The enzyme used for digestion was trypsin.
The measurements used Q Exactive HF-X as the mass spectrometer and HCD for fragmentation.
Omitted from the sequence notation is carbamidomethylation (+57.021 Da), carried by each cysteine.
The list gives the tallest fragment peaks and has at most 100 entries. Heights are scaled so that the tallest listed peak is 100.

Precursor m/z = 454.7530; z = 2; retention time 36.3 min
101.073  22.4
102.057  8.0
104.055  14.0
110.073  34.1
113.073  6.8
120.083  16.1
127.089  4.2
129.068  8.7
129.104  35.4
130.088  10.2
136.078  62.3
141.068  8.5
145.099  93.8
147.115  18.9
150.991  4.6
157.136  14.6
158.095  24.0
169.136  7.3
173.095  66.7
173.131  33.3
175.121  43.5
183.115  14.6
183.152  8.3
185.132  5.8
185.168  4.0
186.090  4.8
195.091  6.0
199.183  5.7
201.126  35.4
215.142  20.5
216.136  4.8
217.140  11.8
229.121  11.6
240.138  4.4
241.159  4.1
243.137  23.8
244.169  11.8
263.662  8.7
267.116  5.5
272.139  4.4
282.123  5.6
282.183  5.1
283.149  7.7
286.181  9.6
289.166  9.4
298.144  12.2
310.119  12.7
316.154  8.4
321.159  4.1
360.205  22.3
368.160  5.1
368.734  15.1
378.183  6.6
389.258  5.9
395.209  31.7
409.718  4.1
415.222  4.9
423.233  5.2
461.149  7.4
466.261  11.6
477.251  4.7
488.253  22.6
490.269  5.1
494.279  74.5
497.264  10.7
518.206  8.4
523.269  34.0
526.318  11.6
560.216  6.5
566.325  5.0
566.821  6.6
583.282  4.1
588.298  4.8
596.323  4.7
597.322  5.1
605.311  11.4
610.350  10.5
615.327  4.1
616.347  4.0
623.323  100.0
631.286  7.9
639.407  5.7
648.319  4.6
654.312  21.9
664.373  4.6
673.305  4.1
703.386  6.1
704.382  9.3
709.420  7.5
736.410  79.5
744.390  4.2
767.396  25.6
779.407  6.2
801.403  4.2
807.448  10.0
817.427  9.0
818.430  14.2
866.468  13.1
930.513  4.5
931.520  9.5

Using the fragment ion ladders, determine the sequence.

Neutral mass 907.491 Da (precursor m/z 454.7530, 2+).

The y-ion series, read from the C-terminus, with a start of 19.018 (water plus a proton):
y1 175.121: +156.103 = R
y3 395.209: +220.088 = a mass that would fit G + Y
y4 494.279: +99.070 = V
y5 623.323: +129.044 = E
y6 736.410: +113.087 = L/I
y7 807.448: +71.038 = A
What is left from the last y ion to MH+: 101.05 = T

b ions: N-terminus first, starting mass one proton (1.007):
b2 173.095: +172.088 = a mass that would fit A + T
b3 286.181: +113.086 = L/I
b4 415.222: +129.041 = E

Sequence with mass gaps: TALEV[220.088 Da]R. Leu and Ile weigh the same, so both are written L.

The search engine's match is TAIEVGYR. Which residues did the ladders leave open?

The gap of 220.088 is GY, calculated 220.085.
Total: 907.476 Da calculated, 907.491 Da from the precursor.

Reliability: almost certain, 99%
Marked peaks:
102.06 → immonium E
136.08 → immonium Y
145.10 → a2
157.14 → internal-AI-CO
158.10 → y1-NH3
173.10 → b2
175.12 → y1
185.13 → internal-AI
215.14 → internal-IE-CO
243.14 → internal-IE
286.18 → b3
321.16 → y2-NH3
378.18 → y3-NH3
395.21 → y3
415.22 → b4
477.25 → y4-NH3
494.28 → y4
605.31 → y5-H2O
623.32 → y5
736.41 → y6
807.45 → y7
Likely interfering peptide: IDSILNSKPTDR (3+), giving b2 229.12, b3 316.15, y4 488.25, y5 616.35, y6 703.39, y7 817.43, y8 930.51